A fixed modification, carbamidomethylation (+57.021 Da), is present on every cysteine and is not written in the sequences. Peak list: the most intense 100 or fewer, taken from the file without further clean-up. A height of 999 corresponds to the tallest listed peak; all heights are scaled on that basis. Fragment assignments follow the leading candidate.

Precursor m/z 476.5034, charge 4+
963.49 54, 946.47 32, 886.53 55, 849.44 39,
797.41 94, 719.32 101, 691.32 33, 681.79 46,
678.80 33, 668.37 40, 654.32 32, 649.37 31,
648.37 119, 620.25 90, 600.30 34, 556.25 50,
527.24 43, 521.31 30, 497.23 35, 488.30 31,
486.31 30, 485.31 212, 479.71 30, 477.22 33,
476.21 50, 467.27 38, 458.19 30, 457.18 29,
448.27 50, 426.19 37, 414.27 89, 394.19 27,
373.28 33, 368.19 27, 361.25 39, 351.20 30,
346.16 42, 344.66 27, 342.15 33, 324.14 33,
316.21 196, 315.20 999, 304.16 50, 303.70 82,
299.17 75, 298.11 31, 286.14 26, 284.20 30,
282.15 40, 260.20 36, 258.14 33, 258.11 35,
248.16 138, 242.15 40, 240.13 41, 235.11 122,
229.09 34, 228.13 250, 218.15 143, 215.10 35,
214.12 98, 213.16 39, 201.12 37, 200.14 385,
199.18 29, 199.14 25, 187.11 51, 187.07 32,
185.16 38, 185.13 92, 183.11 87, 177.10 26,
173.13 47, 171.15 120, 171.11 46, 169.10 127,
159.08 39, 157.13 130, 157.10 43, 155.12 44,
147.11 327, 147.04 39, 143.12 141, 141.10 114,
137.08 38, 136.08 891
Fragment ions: 147.11 y1, 218.15 y2, 315.20 y3, 414.27 y4, 485.31 y5, 648.37 y6, 849.44 y8, 963.49 y9, 228.13 b2, 299.17 b3, 600.30 b6, 201.12 y2-17, 946.47 y9-17, 282.15 b3-17, 368.19 b4-18, 654.32 b7-17, 200.14 a2, 141.10 internal-PA-28, 143.12 internal-AV-28, 157.13 internal-LA-28, 159.08 internal-AS, 169.10 internal-PA, 171.11 internal-AV, 171.15 internal-VV-28, 185.13 internal-LA, 187.07 internal-DA, 187.11 internal-SV, 199.14 internal-VV, 214.12 internal-VN, 215.10 internal-VD, 229.09 internal-NN, 235.11 internal-YA, 240.13 internal-ASV-18, 242.15 internal-AAV, 258.11 internal-DAA, 258.14 internal-ASV, 136.08 Imm-Y, 137.08 Imm-Y iso1, 316.21 y3 iso1, 486.31 y5 iso1, 649.37 y6 iso1
Putative IDs:
1. NLASVDAAVVNNSYAVPAK | 99%
Theoretical neutral mass: 1901.9847 Da
Bonds covered: 11 of 18
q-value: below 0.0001
Looks chimeric with: GVEFGLGFK [z=2] - 157.10 b2, 286.14 b3, 351.20 y3, 521.31 y5, 668.37 y6, 797.41 y7

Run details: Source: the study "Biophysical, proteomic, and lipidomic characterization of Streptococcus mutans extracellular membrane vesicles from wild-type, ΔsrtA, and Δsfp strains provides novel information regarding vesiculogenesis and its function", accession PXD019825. Material from Streptococcus mutans serotype C was analysed. Experimental condition: material: cytoplasmic membrane; medium: Terleckyj defined medium; genotype: srtA deletion. Enzyme used for proteolysis: trypsin. What were the spectra measured on? Q Exactive HF.